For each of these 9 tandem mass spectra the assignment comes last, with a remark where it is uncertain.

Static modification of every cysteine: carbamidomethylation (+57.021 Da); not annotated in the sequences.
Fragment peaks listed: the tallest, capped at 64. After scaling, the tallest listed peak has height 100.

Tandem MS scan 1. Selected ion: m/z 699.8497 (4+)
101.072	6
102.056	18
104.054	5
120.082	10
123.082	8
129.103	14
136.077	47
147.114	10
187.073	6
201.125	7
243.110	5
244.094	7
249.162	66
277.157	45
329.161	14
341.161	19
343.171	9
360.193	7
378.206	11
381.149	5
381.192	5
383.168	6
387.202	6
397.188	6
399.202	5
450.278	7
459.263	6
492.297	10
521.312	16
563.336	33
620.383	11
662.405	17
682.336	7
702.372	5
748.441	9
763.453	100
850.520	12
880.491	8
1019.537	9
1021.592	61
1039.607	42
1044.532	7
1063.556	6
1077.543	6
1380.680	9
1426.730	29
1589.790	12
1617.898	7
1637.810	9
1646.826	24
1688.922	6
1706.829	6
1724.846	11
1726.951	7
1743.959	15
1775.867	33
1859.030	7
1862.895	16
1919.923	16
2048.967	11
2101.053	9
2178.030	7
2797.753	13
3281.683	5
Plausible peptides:
#1 M[Oxidation]EVQRRPWLVDYGESGEQVAGFVK | highly likely
Modifications: oxidation on M1
Backbone bonds with an ion: 11 of 23
Taxon: Mus musculus
Observed mass: 2795.370 Da
Residues the ladder does not order: M1-D11, G21-V23
Annotated peaks: 147.114 [y1+], 450.278 [y4+], 521.312 [y5+], 620.383 [y6+], 748.441 [y7+], 1426.730 [b11+], 1589.790 [b12+], 1646.826 [b13+], 1775.867 [b14+], 1862.895 [b15+], 1919.923 [b16+], 2048.967 [b17+], 129.103 [y1-H2O+], 101.072 [imm(Q)], 102.056 [imm(E)], 104.054 [imm(M)], 120.082 [imm(F)], 136.077 [imm(Y)]

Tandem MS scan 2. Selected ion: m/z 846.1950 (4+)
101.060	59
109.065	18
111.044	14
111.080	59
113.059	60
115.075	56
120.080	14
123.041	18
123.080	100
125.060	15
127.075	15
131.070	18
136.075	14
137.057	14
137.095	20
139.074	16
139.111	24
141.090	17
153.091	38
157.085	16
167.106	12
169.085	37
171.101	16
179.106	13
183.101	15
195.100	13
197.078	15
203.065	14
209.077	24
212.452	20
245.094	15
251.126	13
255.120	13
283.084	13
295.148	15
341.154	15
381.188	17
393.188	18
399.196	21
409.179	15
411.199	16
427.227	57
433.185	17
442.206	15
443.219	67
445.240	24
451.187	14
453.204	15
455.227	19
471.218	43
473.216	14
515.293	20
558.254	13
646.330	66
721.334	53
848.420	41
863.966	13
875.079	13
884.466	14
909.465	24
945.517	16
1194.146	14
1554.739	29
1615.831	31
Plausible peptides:
#1 VNLIGEHTDYNQGLVLPM[Oxidation]ALELVTVMVGSPR | about even
Observed mass: 3380.751 Da
Annotated peaks: 515.293 [y5+], 646.330 [y6+], 945.517 [y9+], 1615.831 [y15+], 721.334 [b13++], 1554.739 [b14+], 171.101 [y3-H2O++], 399.196 [y4-NH3+], 136.075 [imm(Y)]

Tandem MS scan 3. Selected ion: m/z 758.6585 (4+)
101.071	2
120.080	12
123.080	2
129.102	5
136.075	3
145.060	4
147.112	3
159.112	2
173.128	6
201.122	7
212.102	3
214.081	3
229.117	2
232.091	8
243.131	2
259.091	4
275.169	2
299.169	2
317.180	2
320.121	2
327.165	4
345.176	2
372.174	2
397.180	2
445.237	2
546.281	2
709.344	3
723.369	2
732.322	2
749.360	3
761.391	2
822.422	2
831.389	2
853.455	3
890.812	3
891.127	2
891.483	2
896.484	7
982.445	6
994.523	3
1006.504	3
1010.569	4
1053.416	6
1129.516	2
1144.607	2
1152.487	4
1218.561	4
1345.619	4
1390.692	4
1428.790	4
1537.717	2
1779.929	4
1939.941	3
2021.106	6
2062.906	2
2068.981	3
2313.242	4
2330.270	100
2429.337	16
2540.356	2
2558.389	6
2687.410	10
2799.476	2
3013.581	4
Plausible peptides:
#1 SGSLEEVPNVGVNKNIFLKDQDIFIQK | highly likely
Modifications: none
Backbone bonds with an ion: 11 of 26
Taxon: Mus musculus
Observed mass: 3030.605 Da
Residues the ladder does not order: S1-G2, P8-V10, G11-K19, Q21-I25
Annotated peaks: 147.112 [y1+], 275.169 [y2+], 891.483 [y7+], 1006.504 [y8+], 1010.569 [y17++], 2330.270 [y20+], 2429.337 [y21+], 2558.389 [y22+], 853.455 [y22+++], 2687.410 [y23+], 896.484 [y23+++], 145.060 [b2+], 232.091 [b3+], 345.176 [b4+], 129.102 [y1-H2O+], 2313.242 [y20-NH3+], 2540.356 [y22-H2O+], 214.081 [b3-H2O+], 327.165 [b4-H2O+], 317.180 [a4+], 173.128 [internal SL-CO], 201.122 [internal SL], 212.102 [internal PN], 229.117 [internal EV], 243.131 [internal LE], 259.091 [internal EE], 372.174 [internal LEE], 101.071 [imm(Q)], 120.080 [imm(F)]

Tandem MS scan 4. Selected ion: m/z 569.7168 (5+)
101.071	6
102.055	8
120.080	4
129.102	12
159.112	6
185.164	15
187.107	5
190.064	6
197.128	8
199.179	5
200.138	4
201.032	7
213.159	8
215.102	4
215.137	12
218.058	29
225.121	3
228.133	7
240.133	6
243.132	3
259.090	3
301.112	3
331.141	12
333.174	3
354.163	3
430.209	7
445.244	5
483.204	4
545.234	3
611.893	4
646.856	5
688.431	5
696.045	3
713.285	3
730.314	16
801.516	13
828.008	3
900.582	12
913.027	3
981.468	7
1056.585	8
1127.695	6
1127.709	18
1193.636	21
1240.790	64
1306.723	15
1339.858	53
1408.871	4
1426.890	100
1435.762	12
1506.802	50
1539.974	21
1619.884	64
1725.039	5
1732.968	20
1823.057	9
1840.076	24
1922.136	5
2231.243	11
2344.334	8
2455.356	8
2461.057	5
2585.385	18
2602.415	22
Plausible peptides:
#1 EIEELKQELILAEIHNGVEQVRVR | highly likely
Modifications: none
Backbone bonds with an ion: 10 of 23
Taxon: Mus musculus
Observed mass: 2843.548 Da
Residues the ladder does not order: E1-I2, K6-L9, N16-R24
Annotated peaks: 1056.585 [y9+], 1193.636 [y10+], 1306.723 [y11+], 1435.762 [y12+], 1506.802 [y13+], 1619.884 [y14+], 1732.968 [y15+], 2231.243 [y19+], 2344.334 [y20+], 2602.415 [y22+], 243.132 [b2+], 2455.356 [y21-H2O+], 2585.385 [y22-NH3+], 225.121 [b2-H2O+], 354.163 [b3-H2O+], 483.204 [b4-H2O+], 102.055 [a1+], 215.137 [a2+], 101.071 [imm(Q)]

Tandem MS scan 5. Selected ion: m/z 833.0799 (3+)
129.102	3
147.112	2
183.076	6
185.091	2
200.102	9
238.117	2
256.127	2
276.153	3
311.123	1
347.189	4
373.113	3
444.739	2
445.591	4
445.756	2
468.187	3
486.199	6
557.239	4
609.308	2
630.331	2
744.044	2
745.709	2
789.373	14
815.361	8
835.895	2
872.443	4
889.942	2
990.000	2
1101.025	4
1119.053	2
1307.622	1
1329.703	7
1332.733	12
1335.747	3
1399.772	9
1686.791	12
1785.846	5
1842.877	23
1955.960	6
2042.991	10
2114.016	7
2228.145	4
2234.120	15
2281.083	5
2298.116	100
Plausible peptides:
#1 AQPSASLGVGYRTQPM[Oxidation]AAQAASYR | highly likely
Modifications: oxidation on M16
Backbone bonds with an ion: 8 of 23
Taxon: Mus musculus
Observed mass: 2496.218 Da
Residues the ladder does not order: A1-Q2, G10-R24
Annotated peaks: 1686.791 [y15+], 1785.846 [y16+], 1842.877 [y17+], 1955.960 [y18+], 2042.991 [y19+], 2114.016 [y20+], 1101.025 [y21++], 2298.116 [y22+], 200.102 [b2+], 2234.120 [y22-CH4SO+], 2281.083 [y22-NH3+], 183.076 [b2-NH3+], 185.091 [internal PS], 238.117 [internal PSA-H2O], 256.127 [internal PSA]

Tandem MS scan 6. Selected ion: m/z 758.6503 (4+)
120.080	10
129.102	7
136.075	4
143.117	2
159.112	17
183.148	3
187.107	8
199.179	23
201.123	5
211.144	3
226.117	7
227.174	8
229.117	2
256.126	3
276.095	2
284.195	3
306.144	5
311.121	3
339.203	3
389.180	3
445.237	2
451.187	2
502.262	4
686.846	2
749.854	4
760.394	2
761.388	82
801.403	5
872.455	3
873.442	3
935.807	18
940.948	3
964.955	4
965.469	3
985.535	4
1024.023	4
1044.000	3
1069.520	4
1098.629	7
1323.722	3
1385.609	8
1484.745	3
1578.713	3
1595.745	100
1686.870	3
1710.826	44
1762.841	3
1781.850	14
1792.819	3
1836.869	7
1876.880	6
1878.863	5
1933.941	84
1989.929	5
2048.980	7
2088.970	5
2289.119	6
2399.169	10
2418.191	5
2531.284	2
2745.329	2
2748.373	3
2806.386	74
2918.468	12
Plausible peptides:
#1 LPSLTRLGM[Oxidation]LSWLLDEEDMKVINDVK | about even
Observed mass: 3030.572 Da
Annotated peaks: 1933.941 [y16+], 1024.023 [y17++], 2918.468 [y25+], 211.144 [b2+], 985.535 [b9+], 1098.629 [b10+], 129.102 [y1-H2O+], 183.148 [a2+]

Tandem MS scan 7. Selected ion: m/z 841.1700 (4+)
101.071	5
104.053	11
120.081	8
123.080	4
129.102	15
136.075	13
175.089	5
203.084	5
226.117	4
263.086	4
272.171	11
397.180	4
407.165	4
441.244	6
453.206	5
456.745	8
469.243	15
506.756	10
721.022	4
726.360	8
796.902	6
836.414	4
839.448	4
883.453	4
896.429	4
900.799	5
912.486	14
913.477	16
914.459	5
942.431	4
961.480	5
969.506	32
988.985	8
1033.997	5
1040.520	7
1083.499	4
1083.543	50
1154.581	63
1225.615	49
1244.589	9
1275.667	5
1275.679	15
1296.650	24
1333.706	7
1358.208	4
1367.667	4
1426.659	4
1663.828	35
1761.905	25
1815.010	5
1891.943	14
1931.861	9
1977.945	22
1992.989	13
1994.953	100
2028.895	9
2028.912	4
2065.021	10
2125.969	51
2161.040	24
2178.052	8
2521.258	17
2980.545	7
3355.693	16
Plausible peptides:
#1 [Acetyl]-AASKPIEAAMAAAAAPGSGNGVGGGGGTAGPGSGAGTLPR | highly likely
Modifications: acetylation on the N-terminus
Backbone bonds with an ion: 10 of 39
Observed mass: 3360.651 Da
Residues the ladder does not order: A1-M10, P16-G23, G24-A29, P31-L38, P39-R40
Annotated peaks: 272.171 [y2+], 912.486 [y10+], 456.745 [y10++], 969.506 [y11+], 1994.953 [y25+], 506.756 [b10++], 1083.543 [b11+], 1154.581 [b12+], 1225.615 [b13+], 1296.650 [b14+], 1992.989 [b23+], 1977.945 [y25-NH3+], 988.985 [y25-H2O++], 175.089 [internal AM-CO], 203.084 [internal AM], 226.117 [internal APG], 104.053 [imm(M)]

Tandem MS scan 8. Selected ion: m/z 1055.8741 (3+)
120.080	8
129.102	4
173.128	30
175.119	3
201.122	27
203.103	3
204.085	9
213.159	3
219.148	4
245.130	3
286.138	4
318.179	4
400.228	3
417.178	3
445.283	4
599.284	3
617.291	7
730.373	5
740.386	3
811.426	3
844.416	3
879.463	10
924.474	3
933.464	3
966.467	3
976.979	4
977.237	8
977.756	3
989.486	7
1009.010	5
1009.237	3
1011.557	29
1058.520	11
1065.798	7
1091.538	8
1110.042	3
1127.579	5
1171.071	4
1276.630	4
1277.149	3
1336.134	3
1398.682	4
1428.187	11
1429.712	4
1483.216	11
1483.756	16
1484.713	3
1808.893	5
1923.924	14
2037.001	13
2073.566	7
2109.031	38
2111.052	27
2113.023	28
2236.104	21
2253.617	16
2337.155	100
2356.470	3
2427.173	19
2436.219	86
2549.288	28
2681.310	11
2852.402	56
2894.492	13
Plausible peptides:
#1 SILGDMLVTQALDSQNPEELPSPEQLKGR | highly likely
Modifications: none
Backbone bonds with an ion: 13 of 28
Taxon: Mus musculus
Observed mass: 3164.600 Da
Residues the ladder does not order: S1-I2, G4-M6, Q10-A11, S14-N16, P17-L20, P21-P23, E24-G28
Annotated peaks: 175.119 [y1+], 1011.557 [y9+], 740.386 [y13++], 1808.893 [y16+], 1923.924 [y17+], 2037.001 [y18+], 2236.104 [y20+], 2337.155 [y21+], 2549.288 [y23+], 2852.402 [y26+], 1483.216 [y27++], 201.122 [b2+], 617.291 [b6+], 730.373 [b7+], 2436.219 [b23+], 1110.042 [y20-NH3++], 599.284 [b6-H2O+], 811.426 [b8-H2O+], 173.128 [a2+], 213.159 [internal LV], 245.130 [internal ML], 286.138 [internal LGD], 417.178 [internal LGDM]

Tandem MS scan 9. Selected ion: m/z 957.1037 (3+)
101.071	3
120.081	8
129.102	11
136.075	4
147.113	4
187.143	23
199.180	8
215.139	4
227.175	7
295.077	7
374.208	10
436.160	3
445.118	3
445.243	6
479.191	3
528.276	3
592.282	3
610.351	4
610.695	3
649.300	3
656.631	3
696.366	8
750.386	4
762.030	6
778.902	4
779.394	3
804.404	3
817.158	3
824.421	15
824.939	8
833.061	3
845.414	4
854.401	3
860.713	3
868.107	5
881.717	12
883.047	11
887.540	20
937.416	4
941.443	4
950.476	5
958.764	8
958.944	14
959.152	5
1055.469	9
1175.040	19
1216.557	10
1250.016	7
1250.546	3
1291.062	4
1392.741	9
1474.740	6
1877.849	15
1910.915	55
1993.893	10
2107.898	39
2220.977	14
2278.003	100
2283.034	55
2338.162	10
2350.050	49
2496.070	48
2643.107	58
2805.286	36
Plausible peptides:
#1 LLM[Oxidation]M[Oxidation]AGIDDCYTSARGCTATLGNFAK | highly likely
Modifications: oxidation on M3 and oxidation on M4
Backbone bonds with an ion: 8 of 25
Observed mass: 2868.289 Da
Residues the ladder does not order: C10-A25
Annotated peaks: 147.113 [y1+], 1877.849 [y17+], 2107.898 [y19+], 2220.977 [y20+], 2278.003 [y21+], 1175.040 [y22++], 2496.070 [y23+], 2643.107 [y24+], 227.175 [b2+], 374.208 [b3+], 592.282 [b5+], 649.300 [b6+], 129.102 [y1-H2O+], 199.180 [a2+], 187.143 [internal TL-CO], 215.139 [internal TL], 295.077 [internal M[Oxidation]M[Oxidation]], 120.081 [imm(F)], 136.075 [imm(Y)]

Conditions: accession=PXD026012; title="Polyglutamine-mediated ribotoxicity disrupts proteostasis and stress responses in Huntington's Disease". Species in the dataset: Homo sapiens and Mus musculus. Cleaved with trypsin. Fragment peaks have been charge-reduced to 1+ wherever their charge could be determined.